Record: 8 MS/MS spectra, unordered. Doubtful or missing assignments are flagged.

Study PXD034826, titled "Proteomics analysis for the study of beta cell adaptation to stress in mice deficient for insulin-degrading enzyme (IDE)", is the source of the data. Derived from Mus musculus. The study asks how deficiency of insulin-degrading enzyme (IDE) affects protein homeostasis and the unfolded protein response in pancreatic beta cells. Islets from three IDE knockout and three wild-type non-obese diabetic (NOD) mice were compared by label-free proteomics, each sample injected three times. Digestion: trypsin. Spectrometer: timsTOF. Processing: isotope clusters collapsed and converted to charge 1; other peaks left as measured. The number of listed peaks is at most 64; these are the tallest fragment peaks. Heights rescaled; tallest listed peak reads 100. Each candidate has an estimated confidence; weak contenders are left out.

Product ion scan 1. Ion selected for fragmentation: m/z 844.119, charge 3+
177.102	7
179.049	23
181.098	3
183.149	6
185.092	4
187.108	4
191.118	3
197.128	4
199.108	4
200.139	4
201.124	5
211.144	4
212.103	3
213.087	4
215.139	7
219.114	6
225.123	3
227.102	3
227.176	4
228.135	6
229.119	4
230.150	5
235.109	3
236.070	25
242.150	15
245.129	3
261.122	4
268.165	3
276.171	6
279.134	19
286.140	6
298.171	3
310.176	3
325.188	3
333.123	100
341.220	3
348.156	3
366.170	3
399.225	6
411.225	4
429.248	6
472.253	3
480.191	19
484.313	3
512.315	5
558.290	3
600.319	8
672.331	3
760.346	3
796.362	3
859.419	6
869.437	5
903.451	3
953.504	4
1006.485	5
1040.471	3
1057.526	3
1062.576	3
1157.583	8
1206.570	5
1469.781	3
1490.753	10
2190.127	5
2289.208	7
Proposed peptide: unknown

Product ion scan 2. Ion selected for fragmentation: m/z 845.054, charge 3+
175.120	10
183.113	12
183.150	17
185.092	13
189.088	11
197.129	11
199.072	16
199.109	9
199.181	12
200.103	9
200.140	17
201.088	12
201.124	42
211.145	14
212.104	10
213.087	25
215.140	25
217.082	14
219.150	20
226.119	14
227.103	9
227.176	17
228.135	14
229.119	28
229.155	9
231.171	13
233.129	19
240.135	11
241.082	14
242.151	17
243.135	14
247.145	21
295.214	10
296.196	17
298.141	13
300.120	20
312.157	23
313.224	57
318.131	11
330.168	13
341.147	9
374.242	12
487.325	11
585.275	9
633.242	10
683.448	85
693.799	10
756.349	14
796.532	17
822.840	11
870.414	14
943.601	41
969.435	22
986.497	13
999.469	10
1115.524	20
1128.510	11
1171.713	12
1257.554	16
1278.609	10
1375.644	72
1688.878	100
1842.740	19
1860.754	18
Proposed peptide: KAIPAGC[Carbamidomethyl]GDEEEEEEESILDTVL [probable, 90%]
Mods: carbamidomethylation on C7
Monoisotopic mass: 2532.1425 Da
Bonds covered: 10 of 22
Interpreted peaks:
175.120	10	?
183.113	12	b2-NH3+
183.150	17	?
185.092	13	?
189.088	11	?
197.129	11	b4-NH3++
199.072	16	?
199.109	9	?
199.181	12	?
200.103	9	?
200.140	17	b2+
201.088	12	?
201.124	42	?
211.145	14	?
212.104	10	?
213.087	25	?
215.140	25	?
217.082	14	?
219.150	20	?
226.119	14	?
227.103	9	?
227.176	17	?
228.135	14	?
229.119	28	?
229.155	9	?
231.171	13	y2+
233.129	19	?
240.135	11	?
241.082	14	?
242.151	17	?
243.135	14	?
247.145	21	?
295.214	10	b3-H2O+
296.196	17	b3-NH3+
298.141	13	?
300.120	20	?
312.157	23	?
313.224	57	b3+
318.131	11	?
330.168	13	?
341.147	9	?
374.242	12	?
487.325	11	?
585.275	9	?
633.242	10	?
683.448	85	?
693.799	10	b13++
756.349	14	?
796.532	17	?
822.840	11	b15++
870.414	14	b9+
943.601	41	?
969.435	22	?
986.497	13	?
999.469	10	b10+
1115.524	20	?
1128.510	11	b11+
1171.713	12	?
1257.554	16	b12+
1278.609	10	?
1375.644	72	?
1688.878	100	?
1842.740	19	b17-H2O+
1860.754	18	b17+

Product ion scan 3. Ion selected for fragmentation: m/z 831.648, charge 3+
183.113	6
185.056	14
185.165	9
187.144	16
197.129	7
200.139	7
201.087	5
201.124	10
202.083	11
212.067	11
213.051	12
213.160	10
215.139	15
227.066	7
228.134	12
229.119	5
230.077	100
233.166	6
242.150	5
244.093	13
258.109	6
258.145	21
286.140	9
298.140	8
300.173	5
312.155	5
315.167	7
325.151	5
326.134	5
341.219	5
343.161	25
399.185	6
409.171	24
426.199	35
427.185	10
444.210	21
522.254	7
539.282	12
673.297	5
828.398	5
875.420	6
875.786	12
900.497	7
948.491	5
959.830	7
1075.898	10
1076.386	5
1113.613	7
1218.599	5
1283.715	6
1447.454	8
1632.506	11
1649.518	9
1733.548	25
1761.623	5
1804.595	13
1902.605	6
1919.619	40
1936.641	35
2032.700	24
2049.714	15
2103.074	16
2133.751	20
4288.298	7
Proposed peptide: DNLTLWTSDSAGEEC[Carbamidomethyl]DAAEGAEN + a calcium ion in place of two protons (+37.947 Da) (site open) [uncertain, 40%]
Interpreted peaks:
183.113	6	?
185.056	14	?
185.165	9	?
187.144	16	int. LT-CO
197.129	7	int. LT-H2O
200.139	7	int. NL-CO
201.087	5	int. AE
201.124	10	?
202.083	11	a2+
212.067	11	b2-H2O+
213.051	12	b2-NH3+
213.160	10	?
215.139	15	int. LT
227.066	7	?
228.134	12	int. NL
229.119	5	?
230.077	100	b2+
233.166	6	?
242.150	5	?
244.093	13	y2-H2O+
258.109	6	int. DAA
258.145	21	?
286.140	9	?
298.140	8	?
300.173	5	int. LW
312.155	5	?
315.167	7	a3+
325.151	5	b3-H2O+
326.134	5	b3-NH3+
341.219	5	?
343.161	25	b3+
399.185	6	?
409.171	24	?
426.199	35	b4-H2O+
427.185	10	b4-NH3+
444.210	21	b4+
522.254	7	?
539.282	12	b5-H2O+
673.297	5	?
828.398	5	?
875.420	6	?
875.786	12	?
900.497	7	?
948.491	5	?
959.830	7	?
1075.898	10	?
1076.386	5	?
1113.613	7	?
1218.599	5	?
1283.715	6	?
1447.454	8	y14+
1632.506	11	y16-NH3+
1649.518	9	y16+
1733.548	25	y17-NH3+
1761.623	5	?
1804.595	13	?
1902.605	6	?
1919.619	40	y18-NH3+
1936.641	35	y18+
2032.700	24	y19-NH3+
2049.714	15	y19+
2103.074	16	?
2133.751	20	y20-NH3+
4288.298	7	?

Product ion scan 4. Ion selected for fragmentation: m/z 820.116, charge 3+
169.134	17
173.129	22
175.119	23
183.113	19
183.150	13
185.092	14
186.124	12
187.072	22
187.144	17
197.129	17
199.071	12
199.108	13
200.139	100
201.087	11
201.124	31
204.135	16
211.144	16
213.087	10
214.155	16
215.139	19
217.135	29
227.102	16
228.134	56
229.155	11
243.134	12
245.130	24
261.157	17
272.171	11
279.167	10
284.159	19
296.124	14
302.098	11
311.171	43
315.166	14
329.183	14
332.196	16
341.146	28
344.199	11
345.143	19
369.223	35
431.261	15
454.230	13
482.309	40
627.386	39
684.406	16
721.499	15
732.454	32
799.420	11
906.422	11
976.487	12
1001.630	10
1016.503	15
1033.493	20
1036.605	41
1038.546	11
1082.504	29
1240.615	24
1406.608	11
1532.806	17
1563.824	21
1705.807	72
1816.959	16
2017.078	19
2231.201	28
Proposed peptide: NITLSLVANPSHLEAVD[Carbamidomethyl]PVVQGK [outside chance, 25%]; else NITLSLVANPSH[Carbamidomethyl]LEAVDPVVQGK [outside chance, 10%]
Positional isomers that this scan does not fully resolve.
Interpreted peaks under the best match:
169.134	17	?
173.129	22	?
175.119	23	?
183.113	19	?
183.150	13	?
185.092	14	?
186.124	12	y2-H2O+
187.072	22	?
187.144	17	?
197.129	17	?
199.071	12	?
199.108	13	?
200.139	100	a2+
201.087	11	?
201.124	31	?
204.135	16	y2+
211.144	16	?
213.087	10	?
214.155	16	?
215.139	19	?
217.135	29	?
227.102	16	?
228.134	56	b2+
229.155	11	?
243.134	12	?
245.130	24	?
261.157	17	?
272.171	11	?
279.167	10	?
284.159	19	?
296.124	14	?
302.098	11	?
311.171	43	b3-H2O+
315.166	14	y3-NH3+
329.183	14	b3+
332.196	16	y3+
341.146	28	?
344.199	11	?
345.143	19	?
369.223	35	?
431.261	15	y4+
454.230	13	?
482.309	40	?
627.386	39	y6+
684.406	16	?
721.499	15	?
732.454	32	?
799.420	11	?
906.422	11	?
976.487	12	?
1001.630	10	?
1016.503	15	?
1033.493	20	?
1036.605	41	?
1038.546	11	?
1082.504	29	?
1240.615	24	?
1406.608	11	?
1532.806	17	y14+
1563.824	21	?
1705.807	72	?
1816.959	16	y17+
2017.078	19	y19+
2231.201	28	y21+

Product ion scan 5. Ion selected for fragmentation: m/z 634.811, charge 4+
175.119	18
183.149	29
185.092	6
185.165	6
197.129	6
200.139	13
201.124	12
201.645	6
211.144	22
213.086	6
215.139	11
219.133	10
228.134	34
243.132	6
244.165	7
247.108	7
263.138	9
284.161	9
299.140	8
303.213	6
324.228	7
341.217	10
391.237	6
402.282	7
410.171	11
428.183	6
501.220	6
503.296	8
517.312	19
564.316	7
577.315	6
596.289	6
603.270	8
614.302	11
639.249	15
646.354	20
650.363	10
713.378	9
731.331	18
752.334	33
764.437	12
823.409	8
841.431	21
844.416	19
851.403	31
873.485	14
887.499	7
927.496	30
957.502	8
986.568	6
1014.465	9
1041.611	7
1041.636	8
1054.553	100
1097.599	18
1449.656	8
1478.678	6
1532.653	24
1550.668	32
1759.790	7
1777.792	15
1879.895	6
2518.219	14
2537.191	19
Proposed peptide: ETVVEVPQVTWEDIGGLEDVKR + a calcium ion in place of two protons (+37.947 Da) (site open) [uncertain, 40%]
Interpreted peaks:
175.119	18	y1+
183.149	29	?
185.092	6	?
185.165	6	?
197.129	6	?
200.139	13	?
201.124	12	?
201.645	6	y3++
211.144	22	?
213.086	6	b2-H2O+
215.139	11	?
219.133	10	?
228.134	34	int. IGG
243.132	6	?
244.165	7	?
247.108	7	?
263.138	9	?
284.161	9	?
299.140	8	?
303.213	6	y2+
324.228	7	?
341.217	10	int. IGGL
391.237	6	?
402.282	7	y3+
410.171	11	?
428.183	6	?
501.220	6	?
503.296	8	?
517.312	19	y4+
564.316	7	?
577.315	6	?
596.289	6	?
603.270	8	?
614.302	11	?
639.249	15	?
646.354	20	y5+
650.363	10	?
713.378	9	?
731.331	18	?
752.334	33	?
764.437	12	?
823.409	8	?
841.431	21	?
844.416	19	?
851.403	31	?
873.485	14	y8+
887.499	7	?
927.496	30	?
957.502	8	?
986.568	6	y9+
1014.465	9	?
1041.611	7	?
1041.636	8	?
1054.553	100	?
1097.599	18	?
1449.656	8	?
1478.678	6	?
1532.653	24	b13-H2O+
1550.668	32	b13+
1759.790	7	b16-H2O+
1777.792	15	b16+
1879.895	6	y16+
2518.219	14	?
2537.191	19	?

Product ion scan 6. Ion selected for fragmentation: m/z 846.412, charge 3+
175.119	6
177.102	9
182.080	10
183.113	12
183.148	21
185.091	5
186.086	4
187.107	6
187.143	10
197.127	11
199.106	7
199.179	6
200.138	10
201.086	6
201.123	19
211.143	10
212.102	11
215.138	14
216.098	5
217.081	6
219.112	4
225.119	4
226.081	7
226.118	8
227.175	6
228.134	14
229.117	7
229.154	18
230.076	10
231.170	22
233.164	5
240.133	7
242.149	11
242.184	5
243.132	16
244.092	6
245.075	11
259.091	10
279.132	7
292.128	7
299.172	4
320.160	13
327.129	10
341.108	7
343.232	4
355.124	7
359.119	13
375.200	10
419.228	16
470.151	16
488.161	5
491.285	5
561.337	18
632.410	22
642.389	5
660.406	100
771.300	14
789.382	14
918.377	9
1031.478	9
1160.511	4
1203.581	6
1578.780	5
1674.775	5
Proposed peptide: KITAFVPNDGC[Carbamidomethyl]LNFIEENDEVL [probable, 90%]
Mods: carbamidomethylation on C11
Monoisotopic mass: 2536.2156 Da
Bonds covered: 7 of 21
Interpreted peaks:
175.119	6	?
177.102	9	?
182.080	10	?
183.113	12	?
183.148	21	?
185.091	5	?
186.086	4	?
187.107	6	?
187.143	10	?
197.127	11	?
199.106	7	?
199.179	6	?
200.138	10	?
201.086	6	?
201.123	19	?
211.143	10	?
212.102	11	?
215.138	14	?
216.098	5	?
217.081	6	?
219.112	4	?
225.119	4	?
226.081	7	?
226.118	8	?
227.175	6	?
228.134	14	?
229.117	7	?
229.154	18	?
230.076	10	?
231.170	22	y2+
233.164	5	?
240.133	7	?
242.149	11	?
242.184	5	b2+
243.132	16	?
244.092	6	?
245.075	11	?
259.091	10	?
279.132	7	?
292.128	7	?
299.172	4	?
320.160	13	int. TAF
327.129	10	int. PND
341.108	7	int. END-H2O
343.232	4	b3+
355.124	7	?
359.119	13	int. END
375.200	10	int. LNF
419.228	16	int. TAFV
470.151	16	?
488.161	5	int. EEND
491.285	5	?
561.337	18	b5+
632.410	22	a6+
642.389	5	b6-H2O+
660.406	100	b6+
771.300	14	?
789.382	14	b14++
918.377	9	?
1031.478	9	?
1160.511	4	?
1203.581	6	b11+
1578.780	5	?
1674.775	5	?

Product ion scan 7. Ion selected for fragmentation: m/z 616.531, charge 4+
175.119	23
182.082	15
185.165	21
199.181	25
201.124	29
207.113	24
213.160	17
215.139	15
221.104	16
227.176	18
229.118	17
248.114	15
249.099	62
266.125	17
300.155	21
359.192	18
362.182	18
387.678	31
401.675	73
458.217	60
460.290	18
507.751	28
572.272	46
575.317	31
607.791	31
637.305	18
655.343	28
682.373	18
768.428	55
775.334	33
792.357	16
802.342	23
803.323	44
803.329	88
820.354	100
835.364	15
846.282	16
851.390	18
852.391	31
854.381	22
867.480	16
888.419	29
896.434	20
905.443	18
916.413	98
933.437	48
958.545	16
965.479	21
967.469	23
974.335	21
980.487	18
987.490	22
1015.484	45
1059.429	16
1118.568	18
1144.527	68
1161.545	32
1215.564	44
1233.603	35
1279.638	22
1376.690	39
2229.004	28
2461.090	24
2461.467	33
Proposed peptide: YADLTEDQLPSC[Carbamidomethyl]ESLKDTIAR and a calcium ion in place of two protons (+37.947 Da), position not fixed by the fragments [uncertain, 40%]
Interpreted peaks:
175.119	23	y1+
182.082	15	?
185.165	21	?
199.181	25	?
201.124	29	?
207.113	24	a2+
213.160	17	?
215.139	15	?
221.104	16	?
227.176	18	?
229.118	17	?
248.114	15	?
249.099	62	?
266.125	17	?
300.155	21	?
359.192	18	?
362.182	18	?
387.678	31	?
401.675	73	?
458.217	60	?
460.290	18	y4+
507.751	28	?
572.272	46	?
575.317	31	y5+
607.791	31	?
637.305	18	?
655.343	28	?
682.373	18	?
768.428	55	?
775.334	33	?
792.357	16	?
802.342	23	?
803.323	44	?
803.329	88	?
820.354	100	?
835.364	15	?
846.282	16	b7+
851.390	18	?
852.391	31	?
854.381	22	?
867.480	16	?
888.419	29	?
896.434	20	?
905.443	18	?
916.413	98	?
933.437	48	?
958.545	16	?
965.479	21	?
967.469	23	?
974.335	21	b8+
980.487	18	?
987.490	22	?
1015.484	45	?
1059.429	16	?
1118.568	18	?
1144.527	68	?
1161.545	32	?
1215.564	44	?
1233.603	35	?
1279.638	22	y11+
1376.690	39	y12+
2229.004	28	y19+
2461.090	24	?
2461.467	33	?

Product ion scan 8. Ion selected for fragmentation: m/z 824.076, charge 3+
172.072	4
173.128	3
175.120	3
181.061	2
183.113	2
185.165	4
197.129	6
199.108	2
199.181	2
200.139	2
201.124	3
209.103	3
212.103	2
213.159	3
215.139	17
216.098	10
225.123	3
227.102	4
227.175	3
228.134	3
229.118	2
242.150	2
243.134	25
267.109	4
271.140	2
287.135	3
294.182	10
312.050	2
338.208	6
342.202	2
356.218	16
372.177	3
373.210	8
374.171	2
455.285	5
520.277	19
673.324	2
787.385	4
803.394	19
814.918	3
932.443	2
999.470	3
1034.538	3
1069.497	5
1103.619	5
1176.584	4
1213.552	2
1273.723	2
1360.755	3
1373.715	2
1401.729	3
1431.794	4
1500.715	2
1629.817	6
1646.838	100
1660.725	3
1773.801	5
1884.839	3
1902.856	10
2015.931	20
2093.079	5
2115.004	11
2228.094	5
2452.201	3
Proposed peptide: ELLVIELSDNPGVHEPGEPEFK and a sodium ion in place of a proton (+21.982 Da), position not fixed by the fragments [probable, 90%]
Interpreted peaks:
172.072	4	?
173.128	3	int. LS-CO
175.120	3	?
181.061	2	?
183.113	2	int. LS-H2O
185.165	4	int. LV-CO
197.129	6	?
199.108	2	int. EP-CO
199.181	2	int. LL-CO
200.139	2	?
201.124	3	int. LS
209.103	3	?
212.103	2	int. NP
213.159	3	int. LV
215.139	17	a2+
216.098	10	?
225.123	3	b2-H2O+
227.102	4	int. EP
227.175	3	int. LL
228.134	3	?
229.118	2	?
242.150	2	?
243.134	25	b2+
267.109	4	int. HE
271.140	2	?
287.135	3	?
294.182	10	y2+
312.050	2	?
338.208	6	b3-H2O+
342.202	2	int. VIE
356.218	16	b3+
372.177	3	?
373.210	8	?
374.171	2	int. PEF
455.285	5	b4+
520.277	19	y4+
673.324	2	?
787.385	4	?
803.394	19	y7+
814.918	3	?
932.443	2	y8+
999.470	3	y18-H2O++
1034.538	3	b9+
1069.497	5	y9+
1103.619	5	?
1176.584	4	?
1213.552	2	?
1273.723	2	?
1360.755	3	?
1373.715	2	?
1401.729	3	b13+
1431.794	4	?
1500.715	2	?
1629.817	6	?
1646.838	100	?
1660.725	3	y15+
1773.801	5	y16+
1884.839	3	y17-H2O+
1902.856	10	y17+
2015.931	20	y18+
2093.079	5	?
2115.004	11	y19+
2228.094	5	y20+
2452.201	3	?